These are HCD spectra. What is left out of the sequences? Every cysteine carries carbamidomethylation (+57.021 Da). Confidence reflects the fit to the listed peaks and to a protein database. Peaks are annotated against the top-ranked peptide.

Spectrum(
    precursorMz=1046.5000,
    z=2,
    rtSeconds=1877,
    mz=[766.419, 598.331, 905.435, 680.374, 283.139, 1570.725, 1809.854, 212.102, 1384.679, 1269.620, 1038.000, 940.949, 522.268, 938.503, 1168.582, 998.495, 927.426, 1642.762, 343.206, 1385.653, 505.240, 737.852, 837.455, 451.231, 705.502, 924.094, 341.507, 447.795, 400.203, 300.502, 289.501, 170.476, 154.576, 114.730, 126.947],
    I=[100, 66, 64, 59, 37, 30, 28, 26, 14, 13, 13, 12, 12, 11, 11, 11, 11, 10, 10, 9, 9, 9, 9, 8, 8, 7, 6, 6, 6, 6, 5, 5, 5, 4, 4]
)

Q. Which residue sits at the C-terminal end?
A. R, arginine.

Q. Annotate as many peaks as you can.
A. {"y3 +PAR": 343.206, "y6 +PGT": 598.331, "y8 +PA": 766.419, "y9 +A": 837.455, "y10 +T": 938.503, "y12 +TE": 1168.582, "y13 +T": 1269.620, "y14 +D": 1384.679, "y16 +GE": 1570.725, "y19 +PAA": 1809.854, "y19²⁺": 905.435, "y20²⁺ +A": 940.949, "b2 +PN": 212.102, "b3 +A": 283.139, "b5 +PA": 451.231, "b6 +A": 522.268, "b6-NH3": 505.240, "precursor-NH3²⁺": 1038.000}

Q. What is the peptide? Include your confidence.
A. PNAPAAGEDTTETAPAPGTPAR
Certainty: almost certain

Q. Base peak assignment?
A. m/z 766.419: y8, the last 8 residues (PAPGTPAR), charge 1+.

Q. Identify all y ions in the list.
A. y3, y6, y8, y9, y10, y12, y13, y14, y16, y19 and y20.

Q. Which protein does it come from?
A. GAS2-like protein 1 (GAS2L1, Q99501), residues 175 to 196.

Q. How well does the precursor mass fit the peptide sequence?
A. Calculation gives m/z 1046.5007, hence an error of -0.7 ppm.